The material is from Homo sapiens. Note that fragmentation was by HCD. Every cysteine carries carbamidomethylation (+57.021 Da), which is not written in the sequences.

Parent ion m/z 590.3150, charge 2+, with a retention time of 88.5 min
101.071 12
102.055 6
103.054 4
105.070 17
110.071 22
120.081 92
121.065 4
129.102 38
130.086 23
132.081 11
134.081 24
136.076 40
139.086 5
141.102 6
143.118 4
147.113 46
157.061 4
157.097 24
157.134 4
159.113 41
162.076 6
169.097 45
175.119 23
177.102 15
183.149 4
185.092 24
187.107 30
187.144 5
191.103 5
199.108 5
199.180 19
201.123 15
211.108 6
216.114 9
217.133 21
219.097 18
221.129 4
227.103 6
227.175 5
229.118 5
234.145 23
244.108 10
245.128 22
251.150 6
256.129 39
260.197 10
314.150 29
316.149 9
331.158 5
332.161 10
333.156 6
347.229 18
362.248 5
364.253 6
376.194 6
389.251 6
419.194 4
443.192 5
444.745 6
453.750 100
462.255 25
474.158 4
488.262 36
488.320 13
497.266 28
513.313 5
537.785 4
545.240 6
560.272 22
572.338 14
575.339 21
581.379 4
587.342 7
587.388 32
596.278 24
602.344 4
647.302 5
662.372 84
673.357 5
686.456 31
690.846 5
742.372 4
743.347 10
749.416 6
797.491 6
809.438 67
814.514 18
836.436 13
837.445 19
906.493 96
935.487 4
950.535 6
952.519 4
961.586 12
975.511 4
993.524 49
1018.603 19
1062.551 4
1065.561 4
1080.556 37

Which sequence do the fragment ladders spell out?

Since the precursor at m/z 590.3150 has charge 2+, its neutral mass is 1178.615 Da.

y series, C-terminal end first, starting from the mass of water plus a proton (19.018):
y1 147.113: +128.095 = K
y2 234.145: +87.032 = S
y3 347.229: +113.084 = L/I
y4 462.255: +115.026 = D
y5 575.339: +113.084 = L/I
y6 662.372: +87.033 = S
y7 809.438: +147.066 = F
y8 906.493: +97.055 = P
y9 993.524: +87.031 = S
y10 1080.556: +87.032 = S
The gap from the last y ion to the whole peptide (MH+) is 99.07, which corresponds to V

Peptide match VSSPFSLDLSK; calc. mass 1178.618 Da. Telling L from I takes more than these masses.

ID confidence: 99%
Peak identities:
ion	m/z
y1	147.113
y2	234.145
y3	347.229
y4	462.255
y5	575.339
y6	662.372
y7	809.438
y8	906.493
y8(2+)	453.750
y9	993.524
y9(2+)	497.266
y10	1080.556
b2	187.107
y1-H2O	129.102
y1-NH3	130.086
y8-H2O(2+)	444.745
y9-H2O	975.511
y9-H2O(2+)	488.262
y10-H2O	1062.551
b2-H2O	169.097
b3-H2O	256.129
a2	159.113
internal SP-CO	157.097
internal SP	185.092
internal SL	201.123
internal PF-CO	217.133
internal LD	229.118
internal PF	245.128
internal SPF-H2O	314.150
internal SLD	316.149
internal SPF	332.161
internal SSPF	419.194
internal PFSLD	560.272
internal PFSLDL	673.357
imm. F	120.081